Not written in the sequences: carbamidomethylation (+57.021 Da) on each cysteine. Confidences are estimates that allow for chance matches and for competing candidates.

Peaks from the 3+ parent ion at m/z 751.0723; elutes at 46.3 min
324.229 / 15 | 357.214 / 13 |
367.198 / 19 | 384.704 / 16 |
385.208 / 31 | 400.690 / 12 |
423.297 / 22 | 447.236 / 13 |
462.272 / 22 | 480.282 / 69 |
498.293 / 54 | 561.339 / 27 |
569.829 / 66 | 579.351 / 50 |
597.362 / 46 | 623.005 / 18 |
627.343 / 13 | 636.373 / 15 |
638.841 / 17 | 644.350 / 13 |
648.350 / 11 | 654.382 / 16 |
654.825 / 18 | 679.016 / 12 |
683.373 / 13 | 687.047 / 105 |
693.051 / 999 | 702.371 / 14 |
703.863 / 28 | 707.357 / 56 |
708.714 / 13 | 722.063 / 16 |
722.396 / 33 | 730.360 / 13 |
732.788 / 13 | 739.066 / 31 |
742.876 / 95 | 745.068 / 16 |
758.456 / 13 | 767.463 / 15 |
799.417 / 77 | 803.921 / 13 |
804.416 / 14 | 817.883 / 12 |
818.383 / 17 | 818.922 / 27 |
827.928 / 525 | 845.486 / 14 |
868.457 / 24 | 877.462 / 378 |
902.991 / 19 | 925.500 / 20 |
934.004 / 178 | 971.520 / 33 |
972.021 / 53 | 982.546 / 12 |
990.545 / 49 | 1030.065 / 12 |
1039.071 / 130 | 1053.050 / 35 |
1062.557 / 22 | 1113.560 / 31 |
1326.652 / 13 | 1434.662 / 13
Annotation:
m/z 324.229: internal-PLL
m/z 357.214: a4
m/z 367.198: b4-H2O
m/z 385.208: b4
m/z 423.297: internal-PLLV
m/z 447.236: y3
m/z 480.282: b5-H2O
m/z 498.293: b5
m/z 569.829: y9++
m/z 579.351: b6-H2O
m/z 597.362: b6
m/z 627.343: y10++
m/z 636.373: b7-H2O
m/z 654.382: b7
m/z 693.051: y18+++
m/z 703.863: b13++
m/z 707.357: y11++
m/z 722.063: y19+++
m/z 722.396: y19+++ isotope
m/z 742.876: y12++
m/z 745.068: precursor-H2O+++
m/z 758.456: y6
m/z 767.463: b8
m/z 799.417: y13++
m/z 803.921: b15++
m/z 804.416: b15++ isotope
m/z 818.922: y14-H2O++
m/z 827.928: y14++
m/z 845.486: y7
m/z 868.457: y15-H2O++
m/z 877.462: y15++
m/z 902.991: b17++
m/z 934.004: y16++
m/z 971.520: b18++
m/z 972.021: b18++ isotope
m/z 982.546: y8
m/z 990.545: y17++
m/z 1030.065: y18-H2O++
m/z 1039.071: y18++
m/z 1053.050: b19++
m/z 1113.560: b11
Best hit: SSPLLVGIACDRHSLVVHYK (almost certain)
Modified residues: only the fixed ones; Formula: C100H163N29O28S; Calculated mass: 2250.1943 Da; Bonds covered: 18 of 19; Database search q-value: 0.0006

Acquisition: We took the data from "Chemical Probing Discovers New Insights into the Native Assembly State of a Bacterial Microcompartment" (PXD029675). Taxon: Salmonella enterica subsp. enterica serovar Typhimurium str. LT2. Experimental condition: strain: LT2; treatment: DSSO cross-linker. The protease used was trypsin. The spectra come from Orbitrap Fusion Lumos, and fragmentation was by CID.